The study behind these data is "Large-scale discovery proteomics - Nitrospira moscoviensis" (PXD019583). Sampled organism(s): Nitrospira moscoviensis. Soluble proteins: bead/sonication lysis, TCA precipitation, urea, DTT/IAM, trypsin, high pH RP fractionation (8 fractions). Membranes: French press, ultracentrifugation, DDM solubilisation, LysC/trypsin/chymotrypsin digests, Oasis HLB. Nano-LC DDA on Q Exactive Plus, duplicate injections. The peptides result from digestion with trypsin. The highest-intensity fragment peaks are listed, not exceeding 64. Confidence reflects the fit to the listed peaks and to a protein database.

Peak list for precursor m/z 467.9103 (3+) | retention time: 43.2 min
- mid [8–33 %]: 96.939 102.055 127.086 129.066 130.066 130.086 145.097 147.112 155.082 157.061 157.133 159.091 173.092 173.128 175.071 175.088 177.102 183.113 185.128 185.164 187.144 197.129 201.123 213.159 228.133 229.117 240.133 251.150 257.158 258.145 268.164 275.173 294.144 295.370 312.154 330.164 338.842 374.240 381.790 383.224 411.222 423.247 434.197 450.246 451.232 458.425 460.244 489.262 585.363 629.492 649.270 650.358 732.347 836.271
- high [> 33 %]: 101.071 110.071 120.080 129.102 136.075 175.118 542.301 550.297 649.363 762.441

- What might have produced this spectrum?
  - EVTVQLGDADVQK	99%

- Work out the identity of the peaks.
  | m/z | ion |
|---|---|
| 129.102 | y1-H2O |
| 101.071 | imm Q |
| 312.154 | b3-H2O |
| 258.145 | y2-NH3 |
| 201.123 | a2 |
| 732.347 | y7 |
| 275.173 | y2 |
| 257.158 | y2-H2O |
| 489.262 | y4 |
| 147.112 | y1 |
| 229.117 | b2 |
| 411.222 | b4-H2O |
| 130.086 | y1-NH3 |
| 374.240 | y3 |
| 102.055 | a1 |
| 330.164 | b3 |

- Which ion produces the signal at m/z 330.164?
  The peak at m/z 330.164 comes from b3, that is, the first 3 residues (EVT), charge 1+.